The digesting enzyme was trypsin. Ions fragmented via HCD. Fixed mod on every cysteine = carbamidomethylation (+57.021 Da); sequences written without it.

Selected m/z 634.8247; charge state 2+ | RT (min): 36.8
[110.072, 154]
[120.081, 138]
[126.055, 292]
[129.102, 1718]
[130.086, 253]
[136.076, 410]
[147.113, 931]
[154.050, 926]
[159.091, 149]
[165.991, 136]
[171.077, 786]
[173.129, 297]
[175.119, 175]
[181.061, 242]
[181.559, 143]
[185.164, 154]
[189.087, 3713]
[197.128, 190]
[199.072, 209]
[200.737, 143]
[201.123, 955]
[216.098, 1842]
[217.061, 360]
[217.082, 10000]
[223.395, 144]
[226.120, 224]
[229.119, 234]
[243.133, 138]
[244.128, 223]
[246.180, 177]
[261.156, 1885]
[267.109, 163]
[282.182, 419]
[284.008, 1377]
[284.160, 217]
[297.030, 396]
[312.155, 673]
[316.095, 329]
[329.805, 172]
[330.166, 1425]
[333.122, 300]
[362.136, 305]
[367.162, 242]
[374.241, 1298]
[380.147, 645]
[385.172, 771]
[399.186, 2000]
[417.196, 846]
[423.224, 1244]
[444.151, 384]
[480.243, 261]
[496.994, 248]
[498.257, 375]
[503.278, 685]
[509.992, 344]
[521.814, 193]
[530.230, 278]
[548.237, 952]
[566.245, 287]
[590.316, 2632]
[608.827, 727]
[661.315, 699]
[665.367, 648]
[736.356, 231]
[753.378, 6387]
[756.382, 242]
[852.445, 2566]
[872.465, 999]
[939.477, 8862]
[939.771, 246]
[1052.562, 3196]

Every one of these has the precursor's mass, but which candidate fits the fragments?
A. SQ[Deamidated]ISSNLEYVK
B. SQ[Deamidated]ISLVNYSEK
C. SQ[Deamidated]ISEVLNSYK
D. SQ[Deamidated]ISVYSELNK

D fits best.

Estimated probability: 99%
Peak annotations: 147.113 = y1 | 261.156 = y2 | 374.241 = y3 | 503.278 = y4 | 590.316 = y5 | 753.378 = y6 | 852.445 = y7 | 939.477 = y8 | 1052.562 = y9 | 217.082 = b2 | 330.166 = b3 | 417.196 = b4 | 129.102 = y1-H2O | 130.086 = y1-NH3 | 244.128 = y2-NH3 | 736.356 = y6-NH3 | 199.072 = b2-H2O | 312.155 = b3-H2O | 399.186 = b4-H2O | 498.257 = b5-H2O | 661.315 = b6-H2O | 189.087 = a2 | 173.129 = IS-CO internal | 201.123 = IS internal | 243.133 = Q[Deamidated]I internal | 362.136 = YSE-H2O internal | 380.147 = YSE internal | 136.076 = Imm-Y